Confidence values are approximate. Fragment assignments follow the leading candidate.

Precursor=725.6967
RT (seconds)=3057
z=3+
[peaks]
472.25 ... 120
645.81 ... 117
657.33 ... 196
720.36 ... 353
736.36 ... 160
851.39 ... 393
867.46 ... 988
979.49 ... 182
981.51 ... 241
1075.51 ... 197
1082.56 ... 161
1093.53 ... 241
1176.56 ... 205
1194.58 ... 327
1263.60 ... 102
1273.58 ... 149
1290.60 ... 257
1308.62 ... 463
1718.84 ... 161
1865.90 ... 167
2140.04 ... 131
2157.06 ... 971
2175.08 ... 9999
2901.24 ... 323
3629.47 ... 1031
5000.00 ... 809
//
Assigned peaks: 472.25 is b4, 645.81 is b11-H2O 2+, 657.33 is y5, 720.36 is y12 2+, 736.36 is b6, 851.39 is b7, 867.46 is y7, 979.49 is b8, 981.51 is y8, 1075.51 is b9-H2O, 1082.56 is y9, 1093.53 is b9, 1176.56 is b10-H2O, 1194.58 is b10, 1308.62 is b11, 1718.84 is b15, 1865.90 is b16, 2175.08 is precursor
Sequence: SRLDTYDKNTNPIAEFYK
Estimated probability: 0.99
PTMs: none | Molecular formula: C97H147N25O32 | Monoisotopic mass: 2174.0644 Da | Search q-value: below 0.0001 | Protein: GTP:AMP phosphotransferase, mitochondrial (XAT740_LOCUS14113, A0A814I2B4) | Protein positions: 170-187 | Measured neutral mass: 2174.068 Da | Residues the ladder does not order: S1-D4, T5-Y6, P12-I13, A14-E15, Y17-K18

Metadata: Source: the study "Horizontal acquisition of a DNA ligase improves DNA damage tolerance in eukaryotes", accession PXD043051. In terms of species, the sample is from Adineta vaga. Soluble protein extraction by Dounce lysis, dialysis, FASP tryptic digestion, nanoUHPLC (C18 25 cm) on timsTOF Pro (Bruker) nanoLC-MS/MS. The digest was prepared with trypsin. Recorded on timsTOF Pro.